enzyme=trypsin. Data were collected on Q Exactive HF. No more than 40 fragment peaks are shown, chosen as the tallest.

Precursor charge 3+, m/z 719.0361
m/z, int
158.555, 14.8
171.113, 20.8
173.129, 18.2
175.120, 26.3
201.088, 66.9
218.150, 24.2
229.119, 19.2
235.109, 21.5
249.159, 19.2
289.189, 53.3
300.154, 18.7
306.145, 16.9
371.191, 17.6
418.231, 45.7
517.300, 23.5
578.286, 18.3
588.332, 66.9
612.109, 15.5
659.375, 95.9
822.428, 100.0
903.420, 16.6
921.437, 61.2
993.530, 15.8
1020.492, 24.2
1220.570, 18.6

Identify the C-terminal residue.
Lysine, K.

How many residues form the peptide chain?
Peptide length = 20 residues.

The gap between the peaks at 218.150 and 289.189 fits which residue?
Subtraction gives 71.039, which matches the residue mass of alanine (A) (71.037).

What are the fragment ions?
822.428 y8; 659.375 y7; 588.332 y6; 201.088 int AE; 921.437 b8; 289.189 y3; 418.231 y4; 1020.492 b9; 218.150 y2; 517.300 y5; 235.109 int YA; 171.113 int VA; 229.119 int VE; 300.154 int VAE; 1220.570 b11; 578.286 b5; 371.191 int AAVE; 306.145 int YAA; 903.420 b8-H2O

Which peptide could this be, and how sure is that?
KTGQYVEDVAELYAAVEAAK
Confidence: 99%
Close rivals: none

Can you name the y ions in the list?
y2, y3, y4, y5, y6, y7 and y8.

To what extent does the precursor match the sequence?
m/z (calc) = 719.0354; error = +0.9 ppm.